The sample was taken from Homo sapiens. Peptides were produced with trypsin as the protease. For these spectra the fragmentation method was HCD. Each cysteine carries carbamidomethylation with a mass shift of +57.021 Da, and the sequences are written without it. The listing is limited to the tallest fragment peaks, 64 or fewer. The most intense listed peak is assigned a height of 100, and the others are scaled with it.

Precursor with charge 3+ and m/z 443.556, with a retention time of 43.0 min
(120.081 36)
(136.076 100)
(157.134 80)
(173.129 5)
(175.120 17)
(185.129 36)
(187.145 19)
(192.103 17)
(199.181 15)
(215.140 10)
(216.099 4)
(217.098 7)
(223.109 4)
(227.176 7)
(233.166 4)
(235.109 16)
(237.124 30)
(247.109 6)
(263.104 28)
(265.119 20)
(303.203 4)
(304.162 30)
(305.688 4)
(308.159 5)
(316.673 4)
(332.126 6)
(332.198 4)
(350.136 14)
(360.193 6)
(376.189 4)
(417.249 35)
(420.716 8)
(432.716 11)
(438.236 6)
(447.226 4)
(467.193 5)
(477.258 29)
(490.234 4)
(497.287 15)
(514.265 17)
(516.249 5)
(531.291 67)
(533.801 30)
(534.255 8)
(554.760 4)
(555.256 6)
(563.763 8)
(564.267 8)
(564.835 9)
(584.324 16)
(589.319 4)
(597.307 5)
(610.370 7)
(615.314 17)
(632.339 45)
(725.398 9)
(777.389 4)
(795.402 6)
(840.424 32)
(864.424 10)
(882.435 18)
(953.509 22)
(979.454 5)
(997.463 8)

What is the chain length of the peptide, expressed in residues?
11 residues.

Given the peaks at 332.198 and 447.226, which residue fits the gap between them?
Taking the difference yields 115.028, in agreement with aspartate (D), residue mass 115.027.

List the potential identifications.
{"ALFDSYTNLER": 0.99}

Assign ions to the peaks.
175.12: y1 +R
304.16: y2 +E
417.25: y3 +L
531.29: y4 +N
632.34: y5 +T
316.67: y5^2
795.40: y6 +Y
882.44: y7 +S
997.46: y8 +D
185.13: b2 +AL
332.20: b3 +F
447.23: b4 +D
534.26: b5 +S
514.27: y4-NH3
615.31: y5-NH3
308.16: y5-NH3^2
777.39: y6-H2O
864.42: y7-H2O
432.72: y7-H2O^2
979.45: y8-H2O
490.23: y8-H2O^2
563.76: y9-H2O^2
516.25: b5-H2O
157.13: a2
216.10: internal TN
235.11: internal FD-CO
263.10: internal FD
332.13: internal FDS-H2O
350.14: internal FDS
376.19: internal LFD
120.08: immonium F
136.08: immonium Y
564.27: y9-H2O^2 isotope
Probable co-eluting peptide: YTILDDIGHGVK (3+), giving b2 265.12, y3 303.20, y5 497.29, y6 610.37, y7 725.40, y8 840.42, y9 953.51